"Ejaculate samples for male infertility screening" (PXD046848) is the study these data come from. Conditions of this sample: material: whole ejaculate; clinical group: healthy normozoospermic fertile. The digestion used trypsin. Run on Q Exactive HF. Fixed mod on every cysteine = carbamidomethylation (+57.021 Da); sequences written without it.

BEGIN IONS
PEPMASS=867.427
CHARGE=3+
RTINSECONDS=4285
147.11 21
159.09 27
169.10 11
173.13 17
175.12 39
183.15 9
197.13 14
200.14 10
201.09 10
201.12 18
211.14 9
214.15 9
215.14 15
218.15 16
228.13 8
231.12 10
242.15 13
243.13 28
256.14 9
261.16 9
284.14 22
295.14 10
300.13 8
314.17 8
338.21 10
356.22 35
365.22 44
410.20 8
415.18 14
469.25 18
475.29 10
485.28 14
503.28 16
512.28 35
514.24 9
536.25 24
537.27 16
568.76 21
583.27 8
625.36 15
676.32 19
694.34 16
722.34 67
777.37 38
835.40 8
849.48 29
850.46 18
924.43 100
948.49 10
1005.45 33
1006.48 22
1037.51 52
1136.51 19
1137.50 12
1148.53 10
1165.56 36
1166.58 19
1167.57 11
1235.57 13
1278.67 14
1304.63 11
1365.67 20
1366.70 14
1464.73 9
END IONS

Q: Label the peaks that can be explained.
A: [(175.12, "y1 +R"), (676.32, "y5"), (777.37, "y6 +T"), (924.43, "y7 +F"), (1037.51, "y8 +I"), (1165.56, "y9 +Q"), (1278.67, "y10 +L"), (1365.67, "y11 +S"), (1464.73, "y12 +V"), (536.25, "b6"), (722.34, "b7 +W"), (410.20, "b8 2+ +P"), (1005.45, "b9 +W"), (1136.51, "b10 +M"), (568.76, "b10 2+"), (1235.57, "b11 +V"), (1148.53, "y9-NH3"), (694.34, "a7"), (173.13, "int(SL-CO)"), (201.12, "int(SL)"), (214.15, "int(LQ-CO)"), (231.12, "int(MV)"), (242.15, "int(LQ)"), (256.14, "int(WP-CO)"), (261.16, "int(IF)"), (284.14, "int(WP)"), (415.18, "int(PWM)"), (514.24, "int(PWMV)"), (159.09, "immonium W")]

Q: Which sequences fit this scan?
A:
1. AAQHGAWPWMVSLQIFTYNSHR (high, 99%)

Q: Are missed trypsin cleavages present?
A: Zero missed sites.

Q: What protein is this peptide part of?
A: Acrosin (ACR, P10323), residues 48 to 69.

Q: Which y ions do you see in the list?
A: y1, y5, y6, y7, y8, y9, y10, y11 and y12.

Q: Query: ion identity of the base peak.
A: The ion y7 accounts for m/z 924.43: the last 7 residues (FTYNSHR), charge 1+.